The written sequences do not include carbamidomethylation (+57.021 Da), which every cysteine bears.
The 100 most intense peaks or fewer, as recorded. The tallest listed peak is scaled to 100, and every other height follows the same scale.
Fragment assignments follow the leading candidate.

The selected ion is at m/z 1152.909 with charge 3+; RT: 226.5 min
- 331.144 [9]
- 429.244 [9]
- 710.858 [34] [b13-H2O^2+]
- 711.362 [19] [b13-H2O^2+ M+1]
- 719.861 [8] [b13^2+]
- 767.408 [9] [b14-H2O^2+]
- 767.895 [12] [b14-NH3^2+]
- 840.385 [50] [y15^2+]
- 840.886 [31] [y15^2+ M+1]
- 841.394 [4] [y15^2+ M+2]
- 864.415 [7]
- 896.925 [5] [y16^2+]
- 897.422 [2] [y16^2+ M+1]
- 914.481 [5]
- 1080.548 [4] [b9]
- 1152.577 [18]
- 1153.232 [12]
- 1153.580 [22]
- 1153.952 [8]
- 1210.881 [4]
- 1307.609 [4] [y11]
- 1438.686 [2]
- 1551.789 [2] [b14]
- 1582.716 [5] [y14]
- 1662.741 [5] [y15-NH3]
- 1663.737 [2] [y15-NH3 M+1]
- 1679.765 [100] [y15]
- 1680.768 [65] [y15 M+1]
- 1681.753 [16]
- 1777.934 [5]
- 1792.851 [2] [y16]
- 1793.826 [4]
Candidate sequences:
#1 YLQADFDKVSIASLLLPSGMNGDEDLNQKFK - probable
Molecular formula: C154H242N38O50S
Theoretical neutral mass: 3455.7283 Da
Matched intensity: 75%
Bonds covered: 7 of 30
Organism: Pseudomonas putida
Precursor neutral mass: 3455.705 Da

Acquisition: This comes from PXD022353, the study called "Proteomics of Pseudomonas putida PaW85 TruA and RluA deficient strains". Sample species: Pseudomonas putida KT2440. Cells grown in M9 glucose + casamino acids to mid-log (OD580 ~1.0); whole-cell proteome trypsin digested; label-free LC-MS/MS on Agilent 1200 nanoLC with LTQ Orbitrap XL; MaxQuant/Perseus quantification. Experimental condition: strain: PaW85 (KT2440 isogenic); material: whole cells; genotype: wild type; medium: M9 glucose + casamino acids; time: mid-log phase. The peptides come from proteins digested with trypsin. Note that the instrument was LTQ Orbitrap XL.